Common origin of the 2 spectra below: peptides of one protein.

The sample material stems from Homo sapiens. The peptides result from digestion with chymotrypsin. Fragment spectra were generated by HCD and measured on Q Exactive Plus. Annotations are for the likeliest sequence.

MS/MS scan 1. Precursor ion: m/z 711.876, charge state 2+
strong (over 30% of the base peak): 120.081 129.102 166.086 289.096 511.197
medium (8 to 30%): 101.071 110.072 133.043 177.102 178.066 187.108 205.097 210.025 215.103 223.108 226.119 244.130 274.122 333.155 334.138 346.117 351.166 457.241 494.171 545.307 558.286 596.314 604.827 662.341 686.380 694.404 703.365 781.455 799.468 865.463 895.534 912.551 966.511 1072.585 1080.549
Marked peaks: y1 166.086 | y2 223.108 | y3 351.166 | y4 511.197 | y7 865.463 | y8 966.511 | y9 1080.549 | y10^2+ 604.827 | y11^2+ 662.341 | b2 215.103 | b4 457.241 | b5 558.286 | b6 686.380 | b7 799.468 | b8 912.551 | b9 1072.585 | y2-H2O 205.097 | y3-H2O 333.155 | y3-NH3 334.138 | y4-NH3 494.171 | y10-NH3^2+ 596.314 | b7-H2O 781.455 | a2 187.108 | precursor-NH3^2+ 703.365 | int(DK) 244.130 | int(IC[Carbamidomethyl]) 274.122 | int(C[Carbamidomethyl]Q) 289.096 | int(C[Carbamidomethyl]QG) 346.117 | immonium Q 101.071 | immonium F 120.081 | immonium C(cam) 133.043
Proposed sequence: VDKNTKIIC[Carbamidomethyl]QGF
Reliability: almost certain, 99%

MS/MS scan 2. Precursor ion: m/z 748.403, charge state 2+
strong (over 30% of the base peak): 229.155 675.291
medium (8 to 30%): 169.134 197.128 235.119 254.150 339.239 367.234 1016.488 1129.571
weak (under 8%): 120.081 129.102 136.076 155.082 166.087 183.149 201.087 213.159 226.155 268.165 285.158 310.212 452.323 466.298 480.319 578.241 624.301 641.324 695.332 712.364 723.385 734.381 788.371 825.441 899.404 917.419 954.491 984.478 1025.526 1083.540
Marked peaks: y2 229.155 | b4 285.158 | b7 641.324 | b8 712.364 | b9 825.441 | b10 954.491 | b11 1025.526 | b7-NH3 624.301 | b8-NH3 695.332
Proposed sequence: AAAAINEAIEAEIPL
Reliability: almost certain, 99%
Looks chimeric with: LGPVIVEIPHFGSM, 2+, precursor 748.40. Ions: b3 268.165 | b4 367.234 | b5 480.319 | y5 578.241 | y6 675.291 | y7 788.371 | y8 917.419 | y9 1016.488 | y10 1129.571

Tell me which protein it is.
Succinate--CoA ligase [ADP/GDP-forming] subunit alpha, mitochondrial (SUCLG1, P53597).

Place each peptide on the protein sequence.
VDKNTKIICQGF (52-63), AAAAINEAIEAEIPL (125-139).

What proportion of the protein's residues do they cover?
In residues: 27 of 346, or 8%.